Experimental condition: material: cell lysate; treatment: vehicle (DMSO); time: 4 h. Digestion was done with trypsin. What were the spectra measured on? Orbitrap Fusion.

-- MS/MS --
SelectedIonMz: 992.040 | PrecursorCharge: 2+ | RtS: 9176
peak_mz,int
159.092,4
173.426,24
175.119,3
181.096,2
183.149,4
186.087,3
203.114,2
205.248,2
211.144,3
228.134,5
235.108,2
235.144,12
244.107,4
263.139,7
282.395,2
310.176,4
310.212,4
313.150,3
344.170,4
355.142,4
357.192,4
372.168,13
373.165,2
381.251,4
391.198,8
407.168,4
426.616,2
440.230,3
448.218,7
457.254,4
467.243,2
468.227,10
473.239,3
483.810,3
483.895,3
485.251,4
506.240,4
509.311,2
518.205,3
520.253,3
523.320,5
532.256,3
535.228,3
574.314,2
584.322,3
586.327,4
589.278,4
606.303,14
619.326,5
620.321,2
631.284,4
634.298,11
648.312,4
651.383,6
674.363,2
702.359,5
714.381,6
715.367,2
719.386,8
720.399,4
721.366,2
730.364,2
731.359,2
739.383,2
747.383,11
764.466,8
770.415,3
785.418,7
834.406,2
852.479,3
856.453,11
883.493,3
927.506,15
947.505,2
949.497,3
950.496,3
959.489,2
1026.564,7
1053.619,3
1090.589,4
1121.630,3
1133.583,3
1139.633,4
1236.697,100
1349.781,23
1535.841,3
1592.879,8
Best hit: YVQGWLPIVAAAQLYYK [almost certain]
PTMs: none
Chemical formula: C98H143N21O23
Theoretical neutral mass: 1982.0666 Da
Matched intensity: 60%
Bonds covered: 13 of 16
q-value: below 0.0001
Protein: Aminoglycoside phosphotransferase family protein (WMQ36_26795, A0ABV1DDW3)
Position in protein: 215-231
Order not shown by the fragments: Y1-V2, V9-A10, Y16-K17
Peak labels: 159.092 imm. W, 183.149 int(LP-28), 186.087 int(QG), 211.144 int(LP), 228.134 int(VQ), 235.144 a2, 244.107 int(GW), 263.139 b2, 310.176 y2, 310.212 int(PIV), 357.192 int(GWL), 372.168 int(QGW), 381.251 int(PIVA), 391.198 b3, 448.218 b4, 473.239 y3, 485.251 int(QGWL), 523.320 int(PIVAAA), 586.327 y4, 606.303 a5, 634.298 b5, 714.381 y5, 719.386 a6, 747.383 b6, 785.418 y6, 856.453 y7, 1026.564 y9, 1139.633 y10, 1236.697 y11, 1349.781 y12, 1592.879 y14